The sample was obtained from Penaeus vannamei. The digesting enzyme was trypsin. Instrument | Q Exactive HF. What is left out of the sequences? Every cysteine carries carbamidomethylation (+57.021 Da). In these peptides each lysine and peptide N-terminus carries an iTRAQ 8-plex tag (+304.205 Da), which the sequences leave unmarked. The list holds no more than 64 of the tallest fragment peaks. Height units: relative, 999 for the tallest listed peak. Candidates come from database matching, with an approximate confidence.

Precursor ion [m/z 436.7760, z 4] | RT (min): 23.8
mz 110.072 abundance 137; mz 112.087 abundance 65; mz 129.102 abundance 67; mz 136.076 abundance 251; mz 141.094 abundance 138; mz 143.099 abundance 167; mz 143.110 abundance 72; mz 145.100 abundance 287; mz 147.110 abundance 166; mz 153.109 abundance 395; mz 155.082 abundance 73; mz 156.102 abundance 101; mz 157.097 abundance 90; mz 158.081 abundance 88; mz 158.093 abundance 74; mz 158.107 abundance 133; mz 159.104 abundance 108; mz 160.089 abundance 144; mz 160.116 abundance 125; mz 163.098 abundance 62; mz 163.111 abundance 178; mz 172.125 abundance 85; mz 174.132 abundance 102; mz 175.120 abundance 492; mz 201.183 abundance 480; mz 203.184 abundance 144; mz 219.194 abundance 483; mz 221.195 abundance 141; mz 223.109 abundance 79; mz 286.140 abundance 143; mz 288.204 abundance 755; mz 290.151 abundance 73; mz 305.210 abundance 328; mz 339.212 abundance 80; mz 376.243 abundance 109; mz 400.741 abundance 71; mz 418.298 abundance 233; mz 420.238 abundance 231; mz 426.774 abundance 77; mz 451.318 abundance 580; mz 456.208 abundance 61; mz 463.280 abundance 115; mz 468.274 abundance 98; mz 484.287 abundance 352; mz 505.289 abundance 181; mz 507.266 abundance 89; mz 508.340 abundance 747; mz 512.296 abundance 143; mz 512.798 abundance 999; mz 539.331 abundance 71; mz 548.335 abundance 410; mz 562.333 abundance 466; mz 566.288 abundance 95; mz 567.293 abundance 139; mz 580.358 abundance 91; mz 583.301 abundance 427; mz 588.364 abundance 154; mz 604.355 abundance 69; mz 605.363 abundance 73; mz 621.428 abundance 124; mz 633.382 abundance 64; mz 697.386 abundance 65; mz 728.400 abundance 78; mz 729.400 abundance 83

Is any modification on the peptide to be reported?
No, there is none to report.

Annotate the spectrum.
305.210 whole tag, 420.238 b1, 426.774 b2(2+), 451.318 y1, 484.287 b3(2+), 508.340 y2, 512.798 b4(2+), 562.333 b5(2+), 621.428 y3

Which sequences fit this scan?
* DKDGVIGK - high

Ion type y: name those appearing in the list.
y1, y2 and y3.

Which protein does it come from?
Myosin regulatory light chain 2 (C7M84_013542, B7SNI3), residues 45 to 52 (not unique: other genes encoding it, 1).